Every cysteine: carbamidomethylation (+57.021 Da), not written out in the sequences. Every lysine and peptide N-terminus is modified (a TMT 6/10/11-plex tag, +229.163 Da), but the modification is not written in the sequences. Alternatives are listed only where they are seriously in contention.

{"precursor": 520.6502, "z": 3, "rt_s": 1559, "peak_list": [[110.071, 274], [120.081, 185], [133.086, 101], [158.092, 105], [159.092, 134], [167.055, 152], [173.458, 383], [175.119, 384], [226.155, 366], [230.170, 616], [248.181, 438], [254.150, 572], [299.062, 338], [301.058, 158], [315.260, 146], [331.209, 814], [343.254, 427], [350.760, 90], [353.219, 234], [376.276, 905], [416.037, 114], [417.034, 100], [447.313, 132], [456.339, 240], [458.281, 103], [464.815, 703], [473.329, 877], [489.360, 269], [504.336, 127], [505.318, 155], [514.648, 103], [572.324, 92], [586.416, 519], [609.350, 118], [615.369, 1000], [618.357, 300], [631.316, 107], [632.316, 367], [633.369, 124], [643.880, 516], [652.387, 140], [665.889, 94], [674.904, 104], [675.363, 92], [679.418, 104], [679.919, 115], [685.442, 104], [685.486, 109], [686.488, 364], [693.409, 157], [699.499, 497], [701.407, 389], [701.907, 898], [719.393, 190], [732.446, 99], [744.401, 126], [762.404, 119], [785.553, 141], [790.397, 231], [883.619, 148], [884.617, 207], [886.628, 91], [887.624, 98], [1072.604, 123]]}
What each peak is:
158.092 → y1-NH3+
159.092 → immonium W
175.119 → y1+
230.170 → cleaved tag
315.260 → a1+
331.209 → y3+
343.254 → b1+
350.760 → b2++
464.815 → b4++
514.648 → prec-H2O+++
609.350 → y8++
615.369 → b6++
632.316 → y5+
643.880 → b7++
693.409 → b8++
Proposed peptide: LKLDWDGVR
Probability correct: 98%
Runners-up: none in contention
Precursor error: +3.2 ppm
Bonds covered: 6 of 8
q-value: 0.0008
Protein match: Lysophosphatidylcholine acyltransferase 2 (LPCAT2, Q7L5N7)
Residues: 353-361
Taxon: Homo sapiens
Stretches of unproven order: L3-D4, W5-D6

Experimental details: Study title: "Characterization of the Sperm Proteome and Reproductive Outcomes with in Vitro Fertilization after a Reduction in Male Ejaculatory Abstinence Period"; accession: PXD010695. Source species: Homo sapiens. For digestion, trypsin was used. Acquisition details: instrument Orbitrap Fusion, fragmentation HCD.